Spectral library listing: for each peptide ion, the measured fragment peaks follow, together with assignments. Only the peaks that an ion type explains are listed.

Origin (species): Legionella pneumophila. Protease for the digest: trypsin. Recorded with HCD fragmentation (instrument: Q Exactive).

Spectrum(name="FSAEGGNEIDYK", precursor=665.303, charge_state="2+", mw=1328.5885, peaks=[(102.056, 41, "imm E"), (120.081, 999, "imm F"), (129.103, 95, "y1-18"), (130.087, 62, "y1-17"), (131.082, 77, "internal SA-28"), (136.076, 69, "imm Y"), (147.113, 133, "y1"), (159.077, 124, "internal SA"), (173.092, 144, "internal AE-28"), (201.087, 165, "internal AE"), (207.113, 497, "a2"), (217.098, 516, "b2-18"), (235.108, 270, "b2"), (244.093, 28, "internal NE"), (258.109, 30, "internal AEG"), (288.120, 73, "internal SAE"), (288.135, 400, "b3-18"), (306.145, 61, "b3"), (310.176, 343, "y2"), (358.136, 61, "internal EGGN"), (407.193, 81, "y3-18"), (425.204, 236, "y3"), (435.188, 31, "b4"), (538.288, 128, "y4"), (649.321, 23, "y5-18"), (667.331, 71, "y5"), (781.374, 48, "y6"), (838.396, 119, "y7"), (895.418, 701, "y8"), (1006.450, 115, "y9-18"), (1024.460, 283, "y9"), (1095.497, 329, "y10"), (1164.521, 30, "y11-18"), (1182.530, 184, "y11")])
Probability: 99%

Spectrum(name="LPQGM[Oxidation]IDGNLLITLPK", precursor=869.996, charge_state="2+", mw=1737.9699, peaks=[(101.072, 133, "imm Q"), (129.103, 109, "y1-18"), (147.113, 129, "y1"), (183.150, 130, "a2"), (211.145, 110, "b2"), (226.119, 116, "internal PQ"), (226.155, 150, "y2-18"), (244.166, 999, "y2"), (339.203, 58, "b3"), (357.250, 134, "y3"), (430.176, 53, "internal PQGM[Oxidation]"), (458.298, 201, "y4"), (543.260, 108, "b5"), (571.382, 95, "y5"), (656.344, 46, "b6"), (658.288, 50, "internal PQGM[Oxidation]ID"), (684.465, 44, "y6"), (781.452, 72, "y15-64^2+"), (781.954, 92, "y15-64^2+ isotope"), (813.452, 156, "y15^2+"), (813.952, 221, "y15^2+ isotope"), (837.994, 118, "precursor-64^2+"), (942.437, 104, "b9"), (968.615, 95, "y9"), (1038.495, 46, "b10-17"), (1055.521, 185, "b10"), (1083.643, 156, "y10"), (1168.606, 113, "b11"), (1196.728, 80, "y11"), (1336.783, 78, "y13-64"), (1365.723, 53, "b13-17"), (1400.785, 100, "y13")])
Probability: 99%

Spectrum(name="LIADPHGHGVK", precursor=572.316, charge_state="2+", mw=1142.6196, peaks=[(129.102, 96, "y1-18"), (130.086, 57, "y1-17"), (147.113, 82, "y1"), (199.180, 999, "a2"), (227.175, 408, "b2"), (235.119, 39, "internal PH"), (298.212, 69, "b3"), (300.155, 65, "internal IAD"), (303.202, 56, "y3"), (317.675, 35, "y6^2+"), (366.201, 212, "y7^2+"), (413.239, 97, "b4"), (429.199, 35, "internal PHGH"), (440.262, 49, "y4"), (459.233, 91, "y9^2+"), (497.283, 143, "y5"), (515.775, 94, "y10^2+"), (585.289, 112, "internal PHGHGV"), (634.342, 80, "y6"), (731.394, 890, "y7"), (846.421, 68, "y8"), (917.458, 531, "y9"), (997.522, 38, "b10"), (1030.542, 34, "y10")])
Probability: 99%

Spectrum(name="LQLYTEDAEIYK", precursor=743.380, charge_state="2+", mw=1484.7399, peaks=[(101.071, 33, "imm Q"), (129.102, 76, "y1-18"), (136.076, 133, "imm Y"), (147.113, 66, "y1"), (214.155, 71, "a2"), (225.123, 235, "b2-17"), (227.066, 34, "internal ED-18"), (242.150, 999, "b2"), (245.077, 202, "internal ED"), (249.160, 68, "internal LY-28"), (277.154, 52, "internal LY"), (310.176, 102, "y2"), (355.234, 179, "b3"), (423.260, 82, "y3"), (552.303, 59, "y4"), (623.340, 105, "y5"), (677.830, 43, "y11-18^2+"), (738.367, 84, "y6"), (867.409, 101, "y7"), (968.457, 283, "y8"), (1131.520, 300, "y9"), (1244.604, 364, "y10"), (1355.637, 38, "y11-17")])
Probability: 99%

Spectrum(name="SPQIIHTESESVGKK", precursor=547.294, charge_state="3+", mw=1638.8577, peaks=[(101.071, 275, "imm Q"), (102.055, 55, "imm E"), (110.072, 280, "imm H"), (129.102, 825, "y1-18"), (130.086, 231, "y1-17"), (147.113, 417, "y1"), (157.097, 999, "a2"), (185.092, 477, "b2"), (186.124, 399, "internal GK"), (189.087, 56, "internal ES-28"), (198.124, 57, "internal PQ-28"), (214.155, 109, "internal QI-28"), (217.082, 64, "internal ES"), (226.118, 208, "internal PQ"), (231.098, 58, "internal TE"), (242.150, 97, "internal QI"), (251.150, 149, "internal IH"), (275.207, 71, "y2"), (295.140, 58, "b3-18"), (313.150, 120, "b3"), (332.229, 168, "y3"), (339.203, 93, "internal PQI"), (398.240, 56, "a4"), (423.714, 77, "y8-17^2+"), (426.234, 114, "b4"), (431.297, 53, "y4"), (482.751, 62, "y9^2+"), (518.282, 390, "y14^3+"), (518.329, 208, "y5"), (541.289, 84, "precursor-18^3+"), (542.275, 148, "y10-18^2+"), (551.280, 320, "y10^2+"), (589.346, 60, "internal PQIIH"), (598.816, 72, "y11-18^2+"), (607.822, 159, "y11^2+"), (647.374, 82, "y6"), (655.360, 68, "y12-18^2+"), (664.364, 263, "y12^2+"), (719.388, 213, "y13-18^2+"), (719.883, 368, "y13-17^2+"), (728.394, 231, "y13^2+"), (734.404, 354, "y7"), (776.919, 66, "y14^2+"), (777.422, 88, "b7"), (846.419, 132, "y8-17"), (863.446, 197, "y8"), (964.494, 309, "y9"), (1101.554, 167, "y10")])
Probability: 99%